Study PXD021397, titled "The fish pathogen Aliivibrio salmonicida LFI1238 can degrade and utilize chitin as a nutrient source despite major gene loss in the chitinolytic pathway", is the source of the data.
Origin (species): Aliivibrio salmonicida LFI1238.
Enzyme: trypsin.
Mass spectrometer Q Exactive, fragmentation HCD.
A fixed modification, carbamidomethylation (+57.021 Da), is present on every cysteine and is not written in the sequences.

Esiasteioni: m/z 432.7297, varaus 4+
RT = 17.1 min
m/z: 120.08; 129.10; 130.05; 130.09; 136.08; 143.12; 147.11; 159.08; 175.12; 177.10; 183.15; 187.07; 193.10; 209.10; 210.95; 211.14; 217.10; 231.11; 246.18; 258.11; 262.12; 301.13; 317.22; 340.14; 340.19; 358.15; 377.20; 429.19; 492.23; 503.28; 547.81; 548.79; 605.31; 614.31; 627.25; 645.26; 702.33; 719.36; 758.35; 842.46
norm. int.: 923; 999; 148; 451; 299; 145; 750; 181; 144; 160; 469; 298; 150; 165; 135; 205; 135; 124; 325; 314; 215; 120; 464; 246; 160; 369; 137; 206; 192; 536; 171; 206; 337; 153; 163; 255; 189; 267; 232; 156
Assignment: GYHASEIKPLEGEAVK
Probability: 0.99
Next best: none
Modifications: none | Elemental formula: C77H122N20O25 | Calculated monoisotopic mass: 1726.8890 Da | Precursor error: +0.4 ppm | Explained intensity: 70% | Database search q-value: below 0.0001 | Stretches of unproven order: G1-H3, S5-E6, P9-L10, G12-E13
Annotation: 129.10 y1-H2O, 147.11 y1, 503.28 y5, 183.15 internal PL-CO, 317.22 y3, 130.09 y1-NH3, 358.15 b3, 246.18 y2, 258.11 internal GEA, 136.08 Y immonium, 187.07 internal EG, 645.26 b6, 340.14 b3-H2O, 758.35 b7, 548.79 b10^2, 429.19 b4, 211.14 internal PL, 159.08 internal AS, 209.10 internal HA, 627.25 b6-H2O, 340.19 internal PLE, 842.46 y8, 614.31 y6-H2O, 193.10 a2, 301.13 internal YH